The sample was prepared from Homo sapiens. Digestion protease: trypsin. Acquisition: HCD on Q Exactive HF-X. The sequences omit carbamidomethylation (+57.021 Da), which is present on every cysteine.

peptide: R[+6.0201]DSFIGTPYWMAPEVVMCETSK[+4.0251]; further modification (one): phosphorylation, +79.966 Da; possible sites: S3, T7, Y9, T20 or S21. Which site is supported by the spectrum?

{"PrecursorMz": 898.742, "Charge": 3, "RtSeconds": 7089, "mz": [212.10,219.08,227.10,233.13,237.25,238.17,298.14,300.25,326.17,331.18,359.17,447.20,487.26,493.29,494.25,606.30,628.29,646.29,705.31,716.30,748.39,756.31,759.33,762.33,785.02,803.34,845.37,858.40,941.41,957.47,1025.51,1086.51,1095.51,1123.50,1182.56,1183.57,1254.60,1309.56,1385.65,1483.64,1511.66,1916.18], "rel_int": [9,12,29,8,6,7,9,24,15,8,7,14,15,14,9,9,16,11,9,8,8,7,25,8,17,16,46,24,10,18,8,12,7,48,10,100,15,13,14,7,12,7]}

The evidence from b5 at 705.31 and b6 at 762.33 fits S3 and not T7. Putting the modification on S3 matches b5 at 705.31 and b6 at 762.33; putting it on Y9 does not. Placement on S3 fits y6 at 759.33, b9 at 1123.50 and y10 at 1183.57; placement on T20 does not. Site = S3; peptide = R[+6.0201]DS[+79.9663]FIGTPYWMAPEVVMCETSK[+4.0251].

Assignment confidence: 99%
Peak labels: PE internal at 227.10; y2 at 238.17; PEV internal at 326.17; PYW internal at 447.20; b4-H3PO4 at 494.25; b10-H3PO4 2+ at 606.30; y5 at 628.29; b10-H2O 2+ at 646.29; b5 at 705.31; b12 2+ at 756.31; y6 at 759.33; b6 at 762.33; b7-H2O at 845.37; y7 at 858.40; y8 at 957.47; b9-H3PO4 at 1025.51; y9 at 1086.51; b9 at 1123.50; y10 at 1183.57; y11 at 1254.60; b10 at 1309.56; y12 at 1385.65; b12 at 1511.66